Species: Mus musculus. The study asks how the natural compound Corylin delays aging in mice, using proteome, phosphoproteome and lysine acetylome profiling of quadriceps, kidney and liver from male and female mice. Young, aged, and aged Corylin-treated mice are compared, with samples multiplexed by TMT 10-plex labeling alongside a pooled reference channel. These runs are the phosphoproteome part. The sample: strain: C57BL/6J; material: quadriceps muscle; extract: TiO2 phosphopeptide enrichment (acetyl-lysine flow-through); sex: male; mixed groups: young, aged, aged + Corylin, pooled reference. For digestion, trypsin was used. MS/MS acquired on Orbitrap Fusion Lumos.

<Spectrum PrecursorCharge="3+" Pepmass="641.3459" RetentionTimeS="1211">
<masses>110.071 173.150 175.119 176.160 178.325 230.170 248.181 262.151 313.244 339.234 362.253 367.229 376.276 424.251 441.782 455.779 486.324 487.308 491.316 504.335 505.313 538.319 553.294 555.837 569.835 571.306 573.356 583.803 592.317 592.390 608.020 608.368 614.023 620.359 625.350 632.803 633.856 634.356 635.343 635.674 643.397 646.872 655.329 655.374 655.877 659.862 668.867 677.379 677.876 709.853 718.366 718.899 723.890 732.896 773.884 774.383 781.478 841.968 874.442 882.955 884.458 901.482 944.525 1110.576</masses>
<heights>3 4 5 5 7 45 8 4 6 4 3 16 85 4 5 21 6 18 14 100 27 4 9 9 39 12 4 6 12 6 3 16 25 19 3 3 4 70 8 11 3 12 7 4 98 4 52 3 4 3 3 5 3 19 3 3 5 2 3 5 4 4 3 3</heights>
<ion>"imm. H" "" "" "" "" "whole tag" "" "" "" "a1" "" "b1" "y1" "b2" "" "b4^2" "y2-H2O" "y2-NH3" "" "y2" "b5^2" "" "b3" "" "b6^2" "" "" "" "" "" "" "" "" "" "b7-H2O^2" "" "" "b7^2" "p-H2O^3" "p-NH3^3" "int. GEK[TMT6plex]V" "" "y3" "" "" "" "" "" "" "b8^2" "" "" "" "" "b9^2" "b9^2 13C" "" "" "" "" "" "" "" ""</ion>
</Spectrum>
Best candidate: [TMT6plex]-HGEK[TMT6plex]VEEC[Trioxidation]QK[TMT6plex]
Estimated confidence: 90%
Modified residues: a TMT 6/10/11-plex tag on the N-terminus, a TMT 6/10/11-plex tag on K4, trioxidation on C8 and a TMT 6/10/11-plex tag on K10
Monoisotopic mass: 1921.0184 Da
Cleavages seen: 9 of 9
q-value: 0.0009
Protein's organism: Mus musculus
Precursor neutral mass: 1921.016 Da
Order not shown by the fragments: none